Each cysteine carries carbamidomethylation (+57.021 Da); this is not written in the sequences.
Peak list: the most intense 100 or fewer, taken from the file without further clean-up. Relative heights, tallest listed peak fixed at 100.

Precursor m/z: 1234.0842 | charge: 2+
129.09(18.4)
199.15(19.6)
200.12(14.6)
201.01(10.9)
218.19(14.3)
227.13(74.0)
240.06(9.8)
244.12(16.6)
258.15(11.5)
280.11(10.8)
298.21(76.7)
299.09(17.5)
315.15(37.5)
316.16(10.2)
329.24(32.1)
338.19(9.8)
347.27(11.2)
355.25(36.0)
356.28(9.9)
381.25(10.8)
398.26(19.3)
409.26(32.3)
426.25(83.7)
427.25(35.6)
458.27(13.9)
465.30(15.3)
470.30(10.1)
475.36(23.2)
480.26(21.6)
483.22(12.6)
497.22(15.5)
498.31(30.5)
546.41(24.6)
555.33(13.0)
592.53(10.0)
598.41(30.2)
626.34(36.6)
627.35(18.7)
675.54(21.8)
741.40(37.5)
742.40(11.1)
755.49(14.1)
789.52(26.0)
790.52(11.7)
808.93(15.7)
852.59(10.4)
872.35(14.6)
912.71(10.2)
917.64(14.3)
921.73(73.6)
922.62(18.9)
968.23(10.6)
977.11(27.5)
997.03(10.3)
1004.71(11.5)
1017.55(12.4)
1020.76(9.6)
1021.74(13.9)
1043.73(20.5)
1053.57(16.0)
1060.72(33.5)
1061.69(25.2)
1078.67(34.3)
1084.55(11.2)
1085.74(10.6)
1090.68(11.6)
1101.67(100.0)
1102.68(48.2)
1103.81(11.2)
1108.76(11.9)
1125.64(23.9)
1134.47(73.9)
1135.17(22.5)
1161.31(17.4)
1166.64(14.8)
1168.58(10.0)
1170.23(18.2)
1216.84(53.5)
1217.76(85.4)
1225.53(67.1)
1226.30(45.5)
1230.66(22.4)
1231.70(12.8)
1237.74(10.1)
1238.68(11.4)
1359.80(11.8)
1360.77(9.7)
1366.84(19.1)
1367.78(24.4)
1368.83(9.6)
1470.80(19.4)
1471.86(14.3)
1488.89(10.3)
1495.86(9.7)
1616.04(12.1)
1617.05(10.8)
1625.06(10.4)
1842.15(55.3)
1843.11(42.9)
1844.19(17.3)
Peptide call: EAPEAQPEKQEEPSKNEAQEAK
P(correct): 99%
Close rivals: none in contention
Mods: none
Molecular formula: C102H163N29O42
Matched intensity: 43%
Backbone bonds with an ion: 16 of 21
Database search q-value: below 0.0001
Protein: Uncharacterized protein (TGME49_294790, A0A125YPS8)
Residues: 165-186
Order taken from the database: E1-A2, E4-A5, P7-E8, K9-Q10, A21-K22
Peak annotations: {"218.19": "y2 +AK", "347.27": "y3 +E", "475.36": "y4 +Q", "546.41": "y5 +A", "675.54": "y6 +E", "789.52": "y7 +N", "917.64": "y8 +K", "1004.71": "y9 +S", "1101.67": "y10 +P", "1230.66": "y11 +E", "1359.80": "y12 +E", "1842.15": "y16", "921.73": "y16(2+)", "1134.47": "y20(2+)", "298.21": "b3 +EAP", "498.31": "b5 +EA", "626.34": "b6 +Q", "852.59": "b8 +PE", "1237.74": "b11 +KQE", "997.03": "b18(2+)", "129.09": "y1-18", "329.24": "y3-18", "458.27": "y4-17", "280.11": "b3-18", "409.26": "b4-18", "480.26": "b5-18", "1090.68": "b10-18", "470.30": "a5", "1225.53": "precursor-18(2+)", "627.35": "b6 iso1", "790.52": "y7 iso1", "1102.68": "y10 iso1", "1231.70": "y11 iso1", "1360.77": "y12 iso1", "1843.11": "y16 iso1"}

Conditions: The origin of the sample is Toxoplasma gondii. Digested with trypsin. Acquisition instrument: Orbitrap Eclipse. Fragments were measured at unit resolution, so match them within 0.5 m/z.